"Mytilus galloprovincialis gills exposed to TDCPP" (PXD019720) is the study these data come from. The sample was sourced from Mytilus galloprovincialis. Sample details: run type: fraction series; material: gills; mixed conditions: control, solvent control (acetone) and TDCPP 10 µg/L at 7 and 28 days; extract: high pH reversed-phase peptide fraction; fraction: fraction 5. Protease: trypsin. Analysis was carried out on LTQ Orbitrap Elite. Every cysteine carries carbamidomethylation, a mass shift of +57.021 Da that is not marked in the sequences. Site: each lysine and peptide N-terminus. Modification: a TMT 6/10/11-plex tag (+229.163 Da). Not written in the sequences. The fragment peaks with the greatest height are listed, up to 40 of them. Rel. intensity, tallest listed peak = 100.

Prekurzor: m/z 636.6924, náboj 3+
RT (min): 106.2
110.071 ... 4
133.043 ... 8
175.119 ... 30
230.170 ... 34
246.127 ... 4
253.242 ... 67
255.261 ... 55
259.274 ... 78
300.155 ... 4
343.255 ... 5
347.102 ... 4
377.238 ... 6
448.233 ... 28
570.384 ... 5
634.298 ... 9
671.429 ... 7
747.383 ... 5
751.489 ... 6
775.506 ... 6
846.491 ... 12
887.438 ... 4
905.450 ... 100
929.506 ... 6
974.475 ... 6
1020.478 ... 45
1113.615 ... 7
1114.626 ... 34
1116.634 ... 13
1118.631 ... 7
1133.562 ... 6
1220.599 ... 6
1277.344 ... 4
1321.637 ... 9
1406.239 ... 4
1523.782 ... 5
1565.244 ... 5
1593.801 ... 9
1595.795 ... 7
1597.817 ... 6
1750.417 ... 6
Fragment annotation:
  175.119 y1
  448.233 y3
  634.298 y5
  747.383 y6
  905.450 y8
  1020.478 y9
  1133.562 y10
  1220.599 y11
  1321.637 y12
  775.506 b3
  887.438 y8-18
  300.155 int LAD
  347.102 int ADC
  133.043 imm C(cam)
  230.170 tag ion
Assignment: KTSLN(deam)GTLADCIR
Probability correct: 99%
Precursor error: +0.1 ppm; Protein match: Arginine kinase (MGAL_10B039074, A0A8B6G3L2); Organism: Mytilus galloprovincialis; Measured neutral mass: 1907.055 Da